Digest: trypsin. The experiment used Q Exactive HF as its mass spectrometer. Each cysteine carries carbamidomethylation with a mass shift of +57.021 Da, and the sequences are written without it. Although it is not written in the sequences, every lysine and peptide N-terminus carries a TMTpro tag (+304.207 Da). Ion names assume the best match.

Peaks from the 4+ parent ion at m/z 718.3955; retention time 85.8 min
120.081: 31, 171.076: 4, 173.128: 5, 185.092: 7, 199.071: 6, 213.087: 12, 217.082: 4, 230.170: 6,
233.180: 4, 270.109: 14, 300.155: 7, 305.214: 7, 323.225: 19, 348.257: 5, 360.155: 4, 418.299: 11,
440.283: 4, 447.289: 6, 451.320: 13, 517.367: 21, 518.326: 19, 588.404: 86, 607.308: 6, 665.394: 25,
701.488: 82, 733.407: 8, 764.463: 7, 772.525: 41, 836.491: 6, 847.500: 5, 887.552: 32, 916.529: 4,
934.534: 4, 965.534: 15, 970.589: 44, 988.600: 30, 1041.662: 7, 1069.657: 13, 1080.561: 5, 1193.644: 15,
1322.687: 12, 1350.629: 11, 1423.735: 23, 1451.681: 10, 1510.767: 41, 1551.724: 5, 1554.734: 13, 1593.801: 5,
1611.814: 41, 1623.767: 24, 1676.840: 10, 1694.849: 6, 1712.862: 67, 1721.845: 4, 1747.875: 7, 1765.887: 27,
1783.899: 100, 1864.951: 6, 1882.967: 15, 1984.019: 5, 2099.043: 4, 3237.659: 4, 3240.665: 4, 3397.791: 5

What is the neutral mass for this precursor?
2869.553 Da, obtained as 4 × (m/z − 1.00728).

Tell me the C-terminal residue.
K, that is, lysine.

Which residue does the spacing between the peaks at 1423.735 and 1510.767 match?
The separation is 87.032, consistent with serine (S) at residue mass 87.032.

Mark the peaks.
451.320 is y1 +K; 836.491 is y4 +NRD; 965.534 is y5 +E; 1080.561 is y6 +D; 1193.644 is y7 +L; 1322.687 is y8 +E; 1423.735 is y9 +T; 1510.767 is y10 +S; 1611.814 is y11 +T; 1712.862 is y12 +T; 1783.899 is y13 +A; 1882.967 is y14 +V; 1984.019 is y15 +T; 2099.043 is y16 +D; 418.299 is b1 +L; 517.367 is b2 +V; 588.404 is b3 +A; 701.488 is b4 +L; 772.525 is b5 +A; 887.552 is b6 +D; 988.600 is b7 +T; 1593.801 is y11-H2O; 1694.849 is y12-H2O; 1765.887 is y13-H2O; 1864.951 is y14-H2O; 970.589 is b7-H2O; 1069.657 is b8-H2O; 199.071 is internal-DT-H2O; 217.082 is internal-DT; 300.155 is internal-LAD; 305.214 is tag ion

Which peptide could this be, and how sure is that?
LVALADTVATTSTELDENRDK
P(correct): 99%

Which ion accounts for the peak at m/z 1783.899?
m/z 1783.899, ion y13, the last 13 residues (ATTSTELDENRDK), charge 1+.

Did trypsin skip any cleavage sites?
1 missed: after R19.

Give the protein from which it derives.
Dmx-like 2 (Dmxl2, F1M3W5), residues 1535 to 1555.

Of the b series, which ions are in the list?
b1, b2, b3, b4, b5, b6 and b7.